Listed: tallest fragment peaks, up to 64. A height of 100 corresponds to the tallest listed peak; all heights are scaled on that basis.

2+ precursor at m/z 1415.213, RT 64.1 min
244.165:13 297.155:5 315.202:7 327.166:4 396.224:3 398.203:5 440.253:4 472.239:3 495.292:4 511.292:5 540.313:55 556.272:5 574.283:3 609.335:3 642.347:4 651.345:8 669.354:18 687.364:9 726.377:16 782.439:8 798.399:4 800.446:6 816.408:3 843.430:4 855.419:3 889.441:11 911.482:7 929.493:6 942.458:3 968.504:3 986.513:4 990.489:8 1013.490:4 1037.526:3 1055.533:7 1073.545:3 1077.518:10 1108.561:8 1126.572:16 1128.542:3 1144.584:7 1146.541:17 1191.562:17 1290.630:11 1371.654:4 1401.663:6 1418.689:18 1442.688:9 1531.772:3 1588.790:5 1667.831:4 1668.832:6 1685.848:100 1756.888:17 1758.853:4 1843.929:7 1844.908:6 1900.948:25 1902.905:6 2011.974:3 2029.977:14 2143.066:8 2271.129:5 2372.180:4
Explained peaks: y2+ at 244.17, int. PGAA at 297.16, y3+ at 315.20, int. PGIQ at 396.22, b5-H2O+ at 440.25, int. PGIQV at 495.29, y6+ at 540.31, int. PGIQVN at 609.34, y7-H2O+ at 651.35, y7+ at 669.35, b8+ at 687.36, y8+ at 726.38, b9-H2O+ at 782.44, b9+ at 800.45, y17++ at 843.43, y9+ at 889.44, b10-H2O+ at 911.48, b10+ at 929.49, y20-NH3++ at 942.46, b11-H2O+ at 968.50, b11+ at 986.51, y10+ at 990.49, b12-H2O+ at 1055.53, b12+ at 1073.55, y11+ at 1077.52, b13-H2O+ at 1126.57, b13+ at 1144.58, y12+ at 1191.56, y13+ at 1290.63, y14-NH3+ at 1401.66, y14+ at 1418.69, y15+ at 1531.77, y16+ at 1588.79, y17-H2O+ at 1667.83, y17-NH3+ at 1668.83, y17+ at 1685.85, y18+ at 1756.89, y19+ at 1843.93, y20+ at 1900.95, y21-H2O+ at 2011.97, y21+ at 2029.98, y22+ at 2143.07, y24+ at 2271.13, y25+ at 2372.18
Interpretation: IGTSVTGALEGSAPGIQVNSTYGEPGAAPK
Assignment confidence: firm
Modifications: none | Elemental formula: C122H197N33O44 | Monoisotopic mass: 2828.4192 Da | Backbone bonds with an ion: 21 of 29 | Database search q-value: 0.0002 | Observed mass: 2828.411 Da

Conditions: Material from Segatella baroniae B14 was analysed. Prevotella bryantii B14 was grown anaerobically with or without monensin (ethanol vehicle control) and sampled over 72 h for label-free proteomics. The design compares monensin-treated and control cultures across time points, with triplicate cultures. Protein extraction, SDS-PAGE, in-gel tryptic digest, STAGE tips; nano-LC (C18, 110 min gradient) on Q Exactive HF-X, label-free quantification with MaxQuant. Sample conditions: strain: B14; material: cells; medium: M2-B. Digested with trypsin. The fragmentation method was HCD.